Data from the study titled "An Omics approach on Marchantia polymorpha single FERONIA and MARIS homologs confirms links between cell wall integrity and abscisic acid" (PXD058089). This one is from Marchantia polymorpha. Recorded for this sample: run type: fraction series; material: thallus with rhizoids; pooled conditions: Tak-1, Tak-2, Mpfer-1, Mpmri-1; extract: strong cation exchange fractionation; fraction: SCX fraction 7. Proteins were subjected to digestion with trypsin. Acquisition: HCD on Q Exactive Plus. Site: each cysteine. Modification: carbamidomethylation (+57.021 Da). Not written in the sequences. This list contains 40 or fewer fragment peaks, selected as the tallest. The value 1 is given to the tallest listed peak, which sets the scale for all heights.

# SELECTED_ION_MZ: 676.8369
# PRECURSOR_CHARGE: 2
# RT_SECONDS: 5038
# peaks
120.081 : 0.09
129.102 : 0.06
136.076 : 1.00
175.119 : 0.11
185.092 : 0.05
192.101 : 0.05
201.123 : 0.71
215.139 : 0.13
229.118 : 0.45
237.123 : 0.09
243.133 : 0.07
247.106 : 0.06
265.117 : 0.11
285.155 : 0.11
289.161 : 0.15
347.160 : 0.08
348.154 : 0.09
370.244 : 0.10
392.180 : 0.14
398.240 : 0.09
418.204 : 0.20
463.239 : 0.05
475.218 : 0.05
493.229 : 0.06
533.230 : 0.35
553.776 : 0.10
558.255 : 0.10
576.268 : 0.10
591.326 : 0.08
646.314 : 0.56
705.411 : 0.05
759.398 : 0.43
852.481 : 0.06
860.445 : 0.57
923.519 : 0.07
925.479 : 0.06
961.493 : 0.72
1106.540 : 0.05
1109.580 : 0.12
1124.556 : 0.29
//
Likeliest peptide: DLYTTLLDENR (near certain, 99%)
Calculated mass: 1351.6620 Da | Error: -2.0 ppm | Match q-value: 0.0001 | Source protein: Activator of Hsp90 ATPase AHSA1-like N-terminal domain-containing protein (AXG93_4022s1090, A0A176VZB0) | Protein positions: 228-238 | Protein's organism: Marchantia polymorpha | Residues whose order the peaks leave open: D1-L2
Assignments:
immonium Y: 136.076
y1: 175.119
a2: 201.123
internal-TL: 215.139
b2: 229.118
internal-YT-CO: 237.123
internal-YT-H2O: 247.106
internal-YT: 265.117
y2: 289.161
b3: 392.180
y3: 418.204
b4-H2O: 475.218
b4: 493.229
y4: 533.230
y9-H2O^2: 553.776
b5-H2O: 576.268
y5: 646.314
y6: 759.398
y7: 860.445
y8: 961.493
y9-H2O: 1106.540
y9: 1124.556